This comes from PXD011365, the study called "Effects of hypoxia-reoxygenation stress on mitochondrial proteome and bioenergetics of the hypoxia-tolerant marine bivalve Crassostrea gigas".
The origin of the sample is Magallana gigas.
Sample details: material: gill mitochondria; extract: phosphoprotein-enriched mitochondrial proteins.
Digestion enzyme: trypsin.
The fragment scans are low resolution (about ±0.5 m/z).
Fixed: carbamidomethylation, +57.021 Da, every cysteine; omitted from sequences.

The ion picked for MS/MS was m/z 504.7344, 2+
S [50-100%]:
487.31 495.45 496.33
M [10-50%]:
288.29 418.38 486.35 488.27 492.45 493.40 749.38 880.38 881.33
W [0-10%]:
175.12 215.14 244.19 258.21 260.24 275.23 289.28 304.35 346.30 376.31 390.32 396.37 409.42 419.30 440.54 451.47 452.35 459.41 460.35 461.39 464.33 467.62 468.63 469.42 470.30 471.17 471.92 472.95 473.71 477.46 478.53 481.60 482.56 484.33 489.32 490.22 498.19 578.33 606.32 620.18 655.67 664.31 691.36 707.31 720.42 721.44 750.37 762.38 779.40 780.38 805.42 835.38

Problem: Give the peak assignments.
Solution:
  175.12 y1 +R
  288.29 y2 +I
  749.38 y6
  880.38 y7 +M
  260.24 b2 +KM
  664.31 b5 +EDC
  486.35 b4-H2O
  487.31 b4-NH3 or y4-H2O
  495.45 parent-H2O++
  750.37 y6 isotope
  881.33 y7 isotope

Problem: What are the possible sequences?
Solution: KMEDCGIR 0.98